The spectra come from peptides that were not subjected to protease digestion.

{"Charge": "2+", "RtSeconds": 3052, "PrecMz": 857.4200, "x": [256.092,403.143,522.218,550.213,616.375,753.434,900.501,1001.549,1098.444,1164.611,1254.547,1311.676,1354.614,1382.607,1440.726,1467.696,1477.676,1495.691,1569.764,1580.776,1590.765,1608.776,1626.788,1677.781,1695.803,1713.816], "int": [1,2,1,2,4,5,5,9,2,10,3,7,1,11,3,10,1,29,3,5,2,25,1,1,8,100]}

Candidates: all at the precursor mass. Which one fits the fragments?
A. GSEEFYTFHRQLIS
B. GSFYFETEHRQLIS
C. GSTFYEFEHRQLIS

The answer is GSEEFYTFHRQLIS, option A. b and y ions with a match: 15 for A, 8 for B and 8 for C.

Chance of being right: 0.99
Interpreted peaks: 256.092 is b3-H2O | 403.143 is b4 | 522.218 is a5 | 550.213 is b5 | 616.375 is y5 | 753.434 is y6 | 900.501 is y7 | 1001.549 is y8 | 1098.444 is b9 | 1164.611 is y9 | 1254.547 is b10 | 1311.676 is y10 | 1354.614 is a11 | 1382.607 is b11 | 1440.726 is y11 | 1467.696 is a12 | 1477.676 is b12-H2O | 1495.691 is b12 | 1569.764 is y12 | 1580.776 is a13 | 1590.765 is b13-H2O | 1608.776 is b13 | 1713.816 is precursor